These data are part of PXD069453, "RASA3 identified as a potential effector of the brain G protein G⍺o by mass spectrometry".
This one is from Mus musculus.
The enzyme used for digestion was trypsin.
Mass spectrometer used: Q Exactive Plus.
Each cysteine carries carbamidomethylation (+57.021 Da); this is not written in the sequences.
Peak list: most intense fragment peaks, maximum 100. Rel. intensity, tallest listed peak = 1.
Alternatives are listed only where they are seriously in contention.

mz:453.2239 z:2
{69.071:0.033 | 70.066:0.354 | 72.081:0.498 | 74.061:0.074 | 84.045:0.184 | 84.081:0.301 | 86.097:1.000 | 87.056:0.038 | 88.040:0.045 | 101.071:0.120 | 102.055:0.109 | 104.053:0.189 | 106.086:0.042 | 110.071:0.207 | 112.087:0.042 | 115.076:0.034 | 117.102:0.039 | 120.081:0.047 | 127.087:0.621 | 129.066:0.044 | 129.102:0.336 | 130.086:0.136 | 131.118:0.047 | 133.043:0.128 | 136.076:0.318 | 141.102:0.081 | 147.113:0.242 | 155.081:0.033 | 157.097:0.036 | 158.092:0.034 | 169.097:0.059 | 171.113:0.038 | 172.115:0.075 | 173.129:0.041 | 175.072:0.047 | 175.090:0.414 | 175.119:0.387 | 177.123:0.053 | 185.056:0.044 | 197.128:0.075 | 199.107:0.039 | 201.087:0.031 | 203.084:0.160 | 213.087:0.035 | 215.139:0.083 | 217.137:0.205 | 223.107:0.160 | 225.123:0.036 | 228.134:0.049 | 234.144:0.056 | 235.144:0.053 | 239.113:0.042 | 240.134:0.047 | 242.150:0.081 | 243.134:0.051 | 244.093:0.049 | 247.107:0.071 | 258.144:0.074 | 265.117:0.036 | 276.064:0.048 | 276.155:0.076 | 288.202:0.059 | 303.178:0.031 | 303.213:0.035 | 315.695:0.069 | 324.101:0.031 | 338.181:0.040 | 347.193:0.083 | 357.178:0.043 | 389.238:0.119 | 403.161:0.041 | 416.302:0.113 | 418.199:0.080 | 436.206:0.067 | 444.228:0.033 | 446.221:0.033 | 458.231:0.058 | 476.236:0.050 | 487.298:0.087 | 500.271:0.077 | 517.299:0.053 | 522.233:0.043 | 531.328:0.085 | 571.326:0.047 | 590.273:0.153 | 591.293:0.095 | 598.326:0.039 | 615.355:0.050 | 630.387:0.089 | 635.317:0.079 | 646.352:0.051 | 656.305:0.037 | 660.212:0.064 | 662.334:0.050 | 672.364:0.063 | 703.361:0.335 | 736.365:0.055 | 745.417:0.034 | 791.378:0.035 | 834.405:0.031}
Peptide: AMLNEAEK 0.99
Modifications: none | Chemical formula: C37H64N10O14S | Calculated monoisotopic mass: 904.4324 Da | Mass error: +0.9 ppm | Matched intensity: 37% | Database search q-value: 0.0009 | Source protein: Microtubule-actin cross-linking factor 1, isoforms 1/2/3/4 (Macf1, Q9QXZ0)
Matched peaks: {"L/I immonium": 86.097, "a(2)": 175.090, "y(1)-H2O": 129.102, "y(6)": 703.361, "K-NH3 immonium": 84.081, "y(1)": 147.113, "M immonium": 104.053, "E-H2O immonium": 84.045, "b(2)": 203.084, "y(5)": 590.273, "y(1)-NH3": 130.086, "E immonium": 102.055, "y(3)": 347.193, "y(2)": 276.155, "y(2)-H2O": 258.144, "y(4)-H2O": 458.231, "y(4)": 476.236, "int LNE": 357.178, "N immonium": 87.056, "y(7)": 834.405}